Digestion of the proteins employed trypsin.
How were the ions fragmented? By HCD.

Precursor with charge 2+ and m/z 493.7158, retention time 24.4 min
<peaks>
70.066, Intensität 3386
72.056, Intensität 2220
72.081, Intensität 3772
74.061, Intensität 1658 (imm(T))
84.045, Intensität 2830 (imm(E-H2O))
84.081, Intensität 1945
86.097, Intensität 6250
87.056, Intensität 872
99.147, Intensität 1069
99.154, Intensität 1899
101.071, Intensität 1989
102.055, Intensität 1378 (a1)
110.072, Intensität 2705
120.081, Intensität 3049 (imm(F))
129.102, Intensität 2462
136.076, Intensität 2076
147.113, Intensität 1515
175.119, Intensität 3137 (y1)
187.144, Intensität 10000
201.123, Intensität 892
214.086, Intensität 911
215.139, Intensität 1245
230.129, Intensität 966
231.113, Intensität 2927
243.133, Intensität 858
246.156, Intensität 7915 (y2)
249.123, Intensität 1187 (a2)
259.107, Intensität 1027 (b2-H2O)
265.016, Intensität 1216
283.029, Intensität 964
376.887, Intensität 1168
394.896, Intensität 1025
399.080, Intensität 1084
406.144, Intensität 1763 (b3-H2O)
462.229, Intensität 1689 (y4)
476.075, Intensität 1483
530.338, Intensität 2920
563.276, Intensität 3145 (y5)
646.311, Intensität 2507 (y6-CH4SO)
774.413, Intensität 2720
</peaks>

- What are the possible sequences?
  EFM(+15.99)TTDAR, very strong, 99%

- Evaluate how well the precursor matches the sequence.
  The m/z calculates to 493.7160, so the error is -0.5 ppm.

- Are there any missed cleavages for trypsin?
  Zero.

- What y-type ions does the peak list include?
  y1, y2, y4 and y5.